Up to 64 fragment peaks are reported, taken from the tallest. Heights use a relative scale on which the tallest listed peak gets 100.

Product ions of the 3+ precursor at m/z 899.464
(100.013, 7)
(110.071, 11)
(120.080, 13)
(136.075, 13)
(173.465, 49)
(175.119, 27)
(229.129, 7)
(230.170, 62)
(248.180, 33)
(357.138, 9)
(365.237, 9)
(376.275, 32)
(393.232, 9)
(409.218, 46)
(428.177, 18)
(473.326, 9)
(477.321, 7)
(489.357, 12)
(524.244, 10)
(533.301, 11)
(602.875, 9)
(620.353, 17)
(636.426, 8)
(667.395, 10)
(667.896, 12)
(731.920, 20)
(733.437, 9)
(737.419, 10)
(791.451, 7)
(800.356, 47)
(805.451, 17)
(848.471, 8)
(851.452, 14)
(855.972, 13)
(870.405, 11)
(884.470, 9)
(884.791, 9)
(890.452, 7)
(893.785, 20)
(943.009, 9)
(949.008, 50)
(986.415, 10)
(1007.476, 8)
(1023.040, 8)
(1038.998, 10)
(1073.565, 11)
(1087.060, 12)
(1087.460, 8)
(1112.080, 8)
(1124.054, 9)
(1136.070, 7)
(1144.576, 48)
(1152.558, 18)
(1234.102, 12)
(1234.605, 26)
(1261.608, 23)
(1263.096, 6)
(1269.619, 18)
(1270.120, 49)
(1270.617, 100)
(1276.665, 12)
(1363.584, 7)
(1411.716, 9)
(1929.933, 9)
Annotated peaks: imm. F = 120.080 | imm. Y = 136.075 | y1 = 175.119 | y2-NH3 = 229.129 | whole tag = 230.170 | a1 = 365.237 | b1 = 393.232 | y3 = 409.218 | y4 = 524.244 | b7²⁺ = 602.875 | b4 = 620.353 | b8²⁺ = 667.395 | b8²⁺ 13C = 667.896 | b9²⁺ = 731.920 | b5 = 733.437 | y6 = 800.356 | b10²⁺ = 805.451 | b11²⁺ = 855.972 | precursor-NH3³⁺ = 893.785 | b13²⁺ = 949.008 | y8 = 986.415 | y15²⁺ = 1038.998 | b15²⁺ = 1087.060 | y9 = 1087.460 | y17²⁺ = 1124.054 | b16-NH3²⁺ = 1136.070 | b16²⁺ = 1144.576 | y18²⁺ = 1152.558 | b18²⁺ = 1261.608 | y11 = 1363.584
First choice: (+229.16)-YGGLLNK(+229.16)EEFTADFEN(+0.98)YAR
Estimated probability: 90%
Calculated mass: 2695.3535 Da
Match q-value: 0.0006
Protein's organism: Chaetomium thermophilum
Precursor neutral mass: 2695.370 Da
Residues the ladder does not order: G3-L4, N6-K7, A12-D13, F14-E15, Y17-A18

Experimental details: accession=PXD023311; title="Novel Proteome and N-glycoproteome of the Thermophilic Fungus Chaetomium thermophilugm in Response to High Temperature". The biological source of the sample is Thermochaetoides thermophila. Sample conditions: strain: CGMCC 3.17990; material: mycelium; medium: CCM medium; time: 3 days growth; temperature: 30, 50 and 55 °C mixed in one TMT set; fraction: 15. The protease here was trypsin. The instrument was Q Exactive Plus, and the fragmentation method was HCD.